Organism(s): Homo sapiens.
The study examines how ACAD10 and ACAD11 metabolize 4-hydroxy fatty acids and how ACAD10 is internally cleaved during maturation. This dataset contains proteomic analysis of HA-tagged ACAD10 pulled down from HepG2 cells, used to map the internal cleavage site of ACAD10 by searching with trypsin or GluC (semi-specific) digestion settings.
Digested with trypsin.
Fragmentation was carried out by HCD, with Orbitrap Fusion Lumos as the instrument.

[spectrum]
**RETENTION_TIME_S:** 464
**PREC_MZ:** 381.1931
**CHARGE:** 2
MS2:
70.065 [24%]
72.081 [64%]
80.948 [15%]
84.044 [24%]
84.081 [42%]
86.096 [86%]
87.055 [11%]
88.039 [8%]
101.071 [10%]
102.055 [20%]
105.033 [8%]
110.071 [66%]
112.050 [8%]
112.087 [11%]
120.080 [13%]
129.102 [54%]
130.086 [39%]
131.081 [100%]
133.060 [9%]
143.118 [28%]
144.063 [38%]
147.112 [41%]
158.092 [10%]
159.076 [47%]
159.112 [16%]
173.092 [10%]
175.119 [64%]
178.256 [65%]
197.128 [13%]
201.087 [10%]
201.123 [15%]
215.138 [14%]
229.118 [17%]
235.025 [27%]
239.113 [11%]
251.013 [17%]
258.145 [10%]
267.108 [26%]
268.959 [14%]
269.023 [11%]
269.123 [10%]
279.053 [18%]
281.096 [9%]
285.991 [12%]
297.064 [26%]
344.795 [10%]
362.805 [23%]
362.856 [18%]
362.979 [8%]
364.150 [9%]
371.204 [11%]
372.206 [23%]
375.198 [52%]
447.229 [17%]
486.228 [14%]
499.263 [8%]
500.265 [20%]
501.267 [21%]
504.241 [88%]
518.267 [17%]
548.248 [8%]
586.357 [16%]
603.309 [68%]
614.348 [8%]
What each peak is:
* 175.119 = y1+
* 375.198 = y3+
* 504.241 = y4+
* 603.309 = y5+
* 159.076 = b2+
* 258.145 = b3+
* 158.092 = y1-NH3+
* 486.228 = y4-H2O+
* 131.081 = a2+
* 72.081 = imm V
* 84.044 = imm E-H2O
* 102.055 = imm E
* 112.087 = imm R-NH3
Rank 1: SAVEAER - highly likely
Modified residues: none; Theoretical neutral mass: 760.3715 Da; Precursor mass error: +0.2 ppm; Intensity explained: 35%; Cleavages seen: 4 of 6; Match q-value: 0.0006; Organism: Homo sapiens; Measured neutral mass: 760.372 Da; Order not fixed by the main ion series: S1-A2, A5-E6